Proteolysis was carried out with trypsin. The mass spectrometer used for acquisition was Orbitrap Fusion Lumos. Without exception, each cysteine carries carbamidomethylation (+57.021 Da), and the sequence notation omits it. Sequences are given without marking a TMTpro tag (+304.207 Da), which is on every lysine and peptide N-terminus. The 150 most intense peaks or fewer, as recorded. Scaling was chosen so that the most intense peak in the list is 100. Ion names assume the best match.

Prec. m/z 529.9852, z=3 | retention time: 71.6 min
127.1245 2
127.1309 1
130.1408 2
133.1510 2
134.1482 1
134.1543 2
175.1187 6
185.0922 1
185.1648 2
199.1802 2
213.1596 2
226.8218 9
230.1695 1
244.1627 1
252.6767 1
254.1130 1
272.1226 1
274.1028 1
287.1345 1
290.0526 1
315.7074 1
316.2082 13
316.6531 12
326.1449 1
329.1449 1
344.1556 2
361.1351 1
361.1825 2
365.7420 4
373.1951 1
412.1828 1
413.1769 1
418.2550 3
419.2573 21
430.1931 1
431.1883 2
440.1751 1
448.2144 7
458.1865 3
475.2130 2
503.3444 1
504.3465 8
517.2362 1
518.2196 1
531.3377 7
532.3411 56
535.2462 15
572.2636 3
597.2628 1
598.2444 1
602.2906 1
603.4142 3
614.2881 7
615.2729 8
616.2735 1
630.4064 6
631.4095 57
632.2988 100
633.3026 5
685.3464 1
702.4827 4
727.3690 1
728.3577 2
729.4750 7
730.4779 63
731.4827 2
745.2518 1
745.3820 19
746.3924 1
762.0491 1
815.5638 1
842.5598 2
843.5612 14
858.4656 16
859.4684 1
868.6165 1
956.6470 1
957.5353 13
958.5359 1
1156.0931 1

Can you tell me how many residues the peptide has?
It has 12 residues.

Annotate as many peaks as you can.
175.1187	y1
361.1825	y3
448.2144	y4
535.2462	y5
632.2988	y6
316.6531	y6^2
745.3820	y7
373.1951	y7^2
858.4656	y8
957.5353	y9
419.2573	b1
532.3411	b2
631.4095	b3
730.4779	b4
843.5612	b5
956.6470	b6
287.1345	y2-17
344.1556	y3-17
431.1883	y4-17
517.2362	y5-18
518.2196	y5-17
614.2881	y6-18
615.2729	y6-17
727.3690	y7-18
728.3577	y7-17
504.3465	a2
603.4142	a3
702.4827	a4
815.5638	a5
185.0922	internal PS
185.1648	internal IV-28
213.1596	internal IV
254.1130	internal PSS-18
272.1226	internal PSS
274.1028	internal SGE
329.1449	internal PSSG
361.1351	internal SSGE
458.1865	internal PSSGE
127.1245	reporter
127.1309	reporter
130.1408	reporter
133.1510	reporter
134.1482	reporter
134.1543	reporter
616.2735	y6-17 isotope
633.3026	y6 isotope
731.4827	b4 isotope
859.4684	y8 isotope
958.5359	y9 isotope

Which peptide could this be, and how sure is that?
NIVVILPSSGER (near certain)

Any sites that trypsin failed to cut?
No missed sites.

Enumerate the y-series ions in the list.
y1, y3, y4, y5, y6, y7, y8 and y9.

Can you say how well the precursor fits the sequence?
The deviation from the calculated m/z of 529.9845 is +1.3 ppm.